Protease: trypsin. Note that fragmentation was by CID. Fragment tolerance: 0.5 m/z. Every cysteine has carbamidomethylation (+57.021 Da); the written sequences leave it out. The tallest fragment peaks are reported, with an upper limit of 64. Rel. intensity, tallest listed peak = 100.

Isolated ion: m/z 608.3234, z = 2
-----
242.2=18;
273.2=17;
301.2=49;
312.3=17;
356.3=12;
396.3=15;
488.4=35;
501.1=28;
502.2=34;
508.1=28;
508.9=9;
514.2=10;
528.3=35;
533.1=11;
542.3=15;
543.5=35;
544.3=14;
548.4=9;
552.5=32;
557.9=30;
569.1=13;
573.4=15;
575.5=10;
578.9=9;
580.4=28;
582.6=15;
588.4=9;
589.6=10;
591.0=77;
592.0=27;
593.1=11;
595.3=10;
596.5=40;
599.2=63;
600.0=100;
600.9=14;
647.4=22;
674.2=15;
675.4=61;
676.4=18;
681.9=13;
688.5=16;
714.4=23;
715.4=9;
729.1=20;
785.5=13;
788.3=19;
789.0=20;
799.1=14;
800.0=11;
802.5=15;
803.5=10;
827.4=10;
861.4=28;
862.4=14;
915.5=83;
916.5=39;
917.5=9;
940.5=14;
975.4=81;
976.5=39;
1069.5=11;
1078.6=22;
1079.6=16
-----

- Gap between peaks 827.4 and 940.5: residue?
  The spacing comes out at 113.1. That corresponds to leucine or isoleucine (L/I), residue mass 113.1.

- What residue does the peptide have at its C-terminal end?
  K, that is, lysine.

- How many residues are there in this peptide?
  Residues: 10.

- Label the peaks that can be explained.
  502.2 y4, 674.2 y6 +GD, 802.5 y7 +Q, 915.5 y8 +L, 1078.6 y9 +Y, 301.2 b2 +HY, 542.3 b4 +LQ, 714.4 b6 +GD, 827.4 b7 +L, 940.5 b8 +L, 1069.5 b9 +E, 396.3 b3-H2O, 273.2 a2, 514.2 a4, 715.4 b6 M+1, 916.5 y8 M+1, 1079.6 y9 M+1

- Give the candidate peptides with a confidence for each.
  HYLQGDLLEK, almost certain

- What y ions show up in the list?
  y4, y6, y7, y8 and y9.

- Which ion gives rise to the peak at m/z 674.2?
  Assignment for m/z 674.2: y6, i.e. the last 6 residues (GDLLEK), charge 1+.

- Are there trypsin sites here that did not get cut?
  Zero missed sites.